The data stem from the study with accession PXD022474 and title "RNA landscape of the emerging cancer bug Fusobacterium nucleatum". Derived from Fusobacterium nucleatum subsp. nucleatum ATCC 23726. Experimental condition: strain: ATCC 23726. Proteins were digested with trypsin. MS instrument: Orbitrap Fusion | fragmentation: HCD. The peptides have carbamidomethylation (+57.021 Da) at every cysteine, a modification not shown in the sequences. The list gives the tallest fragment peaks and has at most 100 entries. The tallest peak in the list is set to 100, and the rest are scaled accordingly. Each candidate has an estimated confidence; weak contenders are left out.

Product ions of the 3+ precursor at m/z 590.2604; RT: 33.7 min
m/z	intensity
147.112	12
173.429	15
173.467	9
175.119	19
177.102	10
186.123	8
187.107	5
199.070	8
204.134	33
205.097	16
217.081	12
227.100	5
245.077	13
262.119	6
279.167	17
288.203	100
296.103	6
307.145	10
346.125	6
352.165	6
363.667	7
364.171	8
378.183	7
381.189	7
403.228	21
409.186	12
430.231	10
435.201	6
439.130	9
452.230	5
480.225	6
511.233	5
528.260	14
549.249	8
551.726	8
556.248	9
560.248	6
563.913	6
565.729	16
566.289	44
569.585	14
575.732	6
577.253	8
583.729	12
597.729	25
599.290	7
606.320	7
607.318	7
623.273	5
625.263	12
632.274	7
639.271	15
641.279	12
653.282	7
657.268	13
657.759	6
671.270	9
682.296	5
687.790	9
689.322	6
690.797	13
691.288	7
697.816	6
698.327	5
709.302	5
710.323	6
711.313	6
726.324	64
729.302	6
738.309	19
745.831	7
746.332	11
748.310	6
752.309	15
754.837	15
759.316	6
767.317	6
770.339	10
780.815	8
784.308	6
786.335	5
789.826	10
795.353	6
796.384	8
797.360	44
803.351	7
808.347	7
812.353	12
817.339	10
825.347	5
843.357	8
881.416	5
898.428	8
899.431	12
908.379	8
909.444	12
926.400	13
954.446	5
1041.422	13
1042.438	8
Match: FGFGFATDEACYDIR
Confidence: 99%
Modified residues: only the fixed ones
Monoisotopic mass: 1767.7563 Da
Precursor mass error: +1.8 ppm
Share of listed intensity explained: 39%
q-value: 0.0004
Protein match: N-acetyl sugar amidotransferase (HMPREF0397_1941, D5RFF6)
Protein positions: 291-305
Taxon: Fusobacterium nucleatum
Neutral mass: 1767.759 Da
Order not shown by the fragments: F1-G2, A6-T7
Matched peaks:
175.119 y1
288.203 y2
403.228 y3
566.289 y4
726.324 y5
363.667 y5 2+
797.360 y6
926.400 y7
1041.422 y8
709.302 y12 2+
205.097 b2
352.165 b3
409.186 b4
556.248 b5
843.357 b8
908.379 y7-H2O
710.323 b7-H2O
825.347 b8-H2O
177.102 a2
381.189 a4
528.260 a5
262.119 GFG internal
346.125 TDE internal
439.130 CYD internal